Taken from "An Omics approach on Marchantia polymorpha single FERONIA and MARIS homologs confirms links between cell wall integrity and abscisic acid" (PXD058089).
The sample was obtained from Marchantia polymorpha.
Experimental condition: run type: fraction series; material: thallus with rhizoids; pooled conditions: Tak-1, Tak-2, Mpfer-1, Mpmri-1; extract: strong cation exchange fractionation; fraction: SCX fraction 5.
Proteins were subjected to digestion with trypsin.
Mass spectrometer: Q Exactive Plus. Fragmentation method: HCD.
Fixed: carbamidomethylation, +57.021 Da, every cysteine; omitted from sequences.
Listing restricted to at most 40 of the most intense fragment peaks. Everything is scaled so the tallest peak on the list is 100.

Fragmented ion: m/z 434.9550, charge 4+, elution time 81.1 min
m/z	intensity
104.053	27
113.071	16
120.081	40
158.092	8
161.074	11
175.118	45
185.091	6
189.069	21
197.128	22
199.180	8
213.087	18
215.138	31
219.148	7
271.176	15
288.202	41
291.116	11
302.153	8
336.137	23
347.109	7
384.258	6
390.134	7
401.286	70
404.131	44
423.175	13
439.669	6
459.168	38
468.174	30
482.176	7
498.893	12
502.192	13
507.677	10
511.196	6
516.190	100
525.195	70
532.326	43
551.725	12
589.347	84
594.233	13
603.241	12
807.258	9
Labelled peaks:
- 175.118: y1+ +R
- 288.202: y2+ +L
- 401.286: y3+ +L
- 532.326: y4+ +M
- 589.347: y5+ +G
- 158.092: y1-NH3+
- 271.176: y2-NH3+
- 384.258: y3-NH3+
- 215.138: a2+
- 302.153: GML internal
- 104.053: imm M
Best candidate: ELPDAQAGDNVGMLLR with a calcium ion in place of two protons (+37.947 Da); the site is not settled
Assignment confidence: 0.40